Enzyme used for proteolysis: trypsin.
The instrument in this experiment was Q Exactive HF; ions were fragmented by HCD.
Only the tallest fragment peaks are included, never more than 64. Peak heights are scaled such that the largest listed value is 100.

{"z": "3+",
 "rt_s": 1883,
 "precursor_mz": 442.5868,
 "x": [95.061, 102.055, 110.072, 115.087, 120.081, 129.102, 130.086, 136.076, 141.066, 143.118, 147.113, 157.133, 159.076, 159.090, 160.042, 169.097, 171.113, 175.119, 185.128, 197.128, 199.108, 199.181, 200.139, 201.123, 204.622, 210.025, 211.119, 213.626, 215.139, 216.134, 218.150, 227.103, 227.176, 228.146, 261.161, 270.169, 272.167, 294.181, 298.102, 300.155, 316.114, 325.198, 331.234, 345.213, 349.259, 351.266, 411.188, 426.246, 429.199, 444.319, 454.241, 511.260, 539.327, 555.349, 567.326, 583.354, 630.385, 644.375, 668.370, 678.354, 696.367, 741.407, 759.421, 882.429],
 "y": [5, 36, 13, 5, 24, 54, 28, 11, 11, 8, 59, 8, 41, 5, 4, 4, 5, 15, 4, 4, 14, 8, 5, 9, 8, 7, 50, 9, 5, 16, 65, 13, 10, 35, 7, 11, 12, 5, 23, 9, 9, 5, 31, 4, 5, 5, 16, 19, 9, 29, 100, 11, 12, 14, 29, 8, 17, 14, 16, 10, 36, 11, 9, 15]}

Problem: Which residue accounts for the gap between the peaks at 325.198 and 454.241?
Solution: Peak-to-peak difference 129.043; matches glutamate (E), residue mass 129.043.

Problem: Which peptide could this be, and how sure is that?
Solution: ARPELEE(cam)LLAK - high, 90%

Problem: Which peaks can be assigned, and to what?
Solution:
- b4, 454.241
- y2, 218.150
- y1, 147.113
- y1-H2O, 129.102
- b2-NH3, 211.119
- b6, 696.367
- imm E, 102.055
- b2, 228.146
- y3, 331.234
- b5, 567.326
- y4, 444.319
- y1-NH3, 130.086
- internal-EE(cam)-H2O, 298.102
- a4, 426.246
- y5, 630.385
- internal-LEE(cam)-H2O, 411.188
- a6, 668.370
- b7, 882.429
- internal-PE-CO, 199.108
- internal-PE, 227.103
- a5, 539.327
- internal-LL, 227.176
- b6-H2O, 678.354
- internal-E(cam)L, 300.155
- internal-LEE(cam), 429.199
- internal-EE(cam), 316.114
- y6, 759.421
- y2-NH3, 201.123
- internal-LL-CO, 199.181
- internal-LA-CO, 157.133
- b3, 325.198
- y2-H2O, 200.139
- internal-LA, 185.128

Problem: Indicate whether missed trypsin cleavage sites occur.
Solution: No missed sites.